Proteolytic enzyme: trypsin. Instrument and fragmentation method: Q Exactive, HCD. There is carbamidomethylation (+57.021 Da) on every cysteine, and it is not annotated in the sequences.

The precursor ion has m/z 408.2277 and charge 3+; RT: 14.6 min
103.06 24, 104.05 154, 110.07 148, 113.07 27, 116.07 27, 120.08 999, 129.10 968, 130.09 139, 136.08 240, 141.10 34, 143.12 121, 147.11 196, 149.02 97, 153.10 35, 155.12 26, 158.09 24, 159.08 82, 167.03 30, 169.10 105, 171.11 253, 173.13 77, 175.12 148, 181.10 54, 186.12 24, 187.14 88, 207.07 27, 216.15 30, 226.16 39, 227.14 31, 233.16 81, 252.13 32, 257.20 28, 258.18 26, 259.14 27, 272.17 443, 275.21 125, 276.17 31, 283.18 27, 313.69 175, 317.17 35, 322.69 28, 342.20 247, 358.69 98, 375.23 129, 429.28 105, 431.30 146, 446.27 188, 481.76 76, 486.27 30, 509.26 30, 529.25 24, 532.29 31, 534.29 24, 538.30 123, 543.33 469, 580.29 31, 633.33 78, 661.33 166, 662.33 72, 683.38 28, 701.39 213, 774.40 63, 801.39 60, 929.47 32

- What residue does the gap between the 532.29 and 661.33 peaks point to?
  Gap 129.04: glutamate (E), residue mass 129.04.

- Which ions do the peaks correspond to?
  104.05 = imm(M); 120.08 = imm(F); 129.10 = y1-H2O; 130.09 = y1-NH3; 147.11 = y1; 216.15 = y4²⁺; 233.16 = a2; 257.20 = y2-H2O; 258.18 = y2-NH3; 275.21 = y2; 431.30 = y4; 481.76 = y8²⁺; 532.29 = b4; 538.30 = y9²⁺; 633.33 = a5; 661.33 = b5

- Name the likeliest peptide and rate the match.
  FLRDEMGVKK
Est. probability: 0.99
Probable co-eluting peptide: IGTPAVTR (2+), giving 171.11 = b2; 175.12 = y1; 276.17 = y2; 375.23 = y3; 446.27 = y4; 543.33 = y5; 701.39 = y7